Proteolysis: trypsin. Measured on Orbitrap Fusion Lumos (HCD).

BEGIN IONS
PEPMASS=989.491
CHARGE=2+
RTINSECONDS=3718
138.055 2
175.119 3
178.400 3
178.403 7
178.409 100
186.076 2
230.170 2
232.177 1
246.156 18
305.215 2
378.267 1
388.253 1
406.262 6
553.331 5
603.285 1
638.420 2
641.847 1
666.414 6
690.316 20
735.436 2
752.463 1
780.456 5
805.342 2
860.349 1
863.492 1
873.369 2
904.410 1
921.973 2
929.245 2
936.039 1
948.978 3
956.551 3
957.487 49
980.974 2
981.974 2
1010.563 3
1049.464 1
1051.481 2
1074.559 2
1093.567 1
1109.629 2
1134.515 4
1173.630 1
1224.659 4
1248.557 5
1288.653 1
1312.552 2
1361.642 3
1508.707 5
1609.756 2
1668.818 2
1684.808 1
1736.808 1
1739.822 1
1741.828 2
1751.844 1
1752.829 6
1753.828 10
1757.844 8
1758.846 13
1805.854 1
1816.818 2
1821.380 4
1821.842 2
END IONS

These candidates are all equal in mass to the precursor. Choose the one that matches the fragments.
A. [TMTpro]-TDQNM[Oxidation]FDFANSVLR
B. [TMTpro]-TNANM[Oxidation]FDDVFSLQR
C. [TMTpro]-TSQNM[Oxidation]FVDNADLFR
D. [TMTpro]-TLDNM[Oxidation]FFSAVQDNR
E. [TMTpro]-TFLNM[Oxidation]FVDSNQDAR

E, peptide [TMTpro]-TFLNM[Oxidation]FVDSNQDAR.

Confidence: firm
Assigned peaks: 957.487 -> parent-CH4SO++ | 690.316 -> y6+ | 246.156 -> y2+ | 666.414 -> b3+ | 406.262 -> b1+ | 553.331 -> b2+ | 1508.707 -> y13-CH4SO+ | 1248.557 -> y11-CH4SO+ | 780.456 -> b4+ | 1224.659 -> b8-CH4SO+ | 1134.515 -> y10-CH4SO+ | 1361.642 -> y12-CH4SO+ | 175.119 -> y1+ | 1010.563 -> b6-CH4SO+ | 305.215 -> intact tag | 805.342 -> y7+ | 1668.818 -> b12-CH4SO+ | 1109.629 -> b7-CH4SO+ | 1051.481 -> y9+ | 1074.559 -> b6+ | 638.420 -> a3+ | 980.974 -> parent-NH3++ | 1312.552 -> y11+ | 1288.653 -> b8+ | 752.463 -> a4+ | 904.410 -> y8+ | 863.492 -> b5-CH4SO+ | 603.285 -> y5+ | 1173.630 -> b7+ | 378.267 -> a1+